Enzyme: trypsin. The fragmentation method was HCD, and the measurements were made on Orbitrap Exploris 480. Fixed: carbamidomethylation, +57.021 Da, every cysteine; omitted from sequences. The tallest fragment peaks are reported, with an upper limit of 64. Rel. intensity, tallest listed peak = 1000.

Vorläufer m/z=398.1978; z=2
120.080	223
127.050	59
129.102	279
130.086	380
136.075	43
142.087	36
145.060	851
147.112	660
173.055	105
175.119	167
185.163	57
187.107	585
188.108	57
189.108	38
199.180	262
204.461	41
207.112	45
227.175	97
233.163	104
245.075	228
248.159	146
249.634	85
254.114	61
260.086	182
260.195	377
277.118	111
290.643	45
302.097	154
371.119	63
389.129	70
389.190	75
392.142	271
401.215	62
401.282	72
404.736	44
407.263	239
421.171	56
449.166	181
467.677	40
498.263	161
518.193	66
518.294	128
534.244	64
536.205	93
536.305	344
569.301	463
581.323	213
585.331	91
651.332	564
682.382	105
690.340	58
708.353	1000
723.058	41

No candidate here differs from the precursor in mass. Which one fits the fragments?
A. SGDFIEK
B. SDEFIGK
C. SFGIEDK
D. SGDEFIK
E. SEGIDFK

D, SGDEFIK.

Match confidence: near certain, 99%
Peaks accounted for: 708.353: y6; 145.060: b2; 147.112: y1; 651.332: y5; 130.086: y1-NH3; 260.195: y2; 536.305: y4; 129.102: y1-H2O; 392.142: int(DEF); 407.263: y3; 245.075: int(DE); 120.080: imm(F); 260.086: b3; 449.166: int(GDEF); 302.097: int(GDE); 518.294: y4-H2O; 277.118: int(EF); 173.055: int(GD); 389.190: prec-H2O^2; 389.129: b4; 371.119: b4-H2O; 127.050: b2-H2O; 690.340: y6-H2O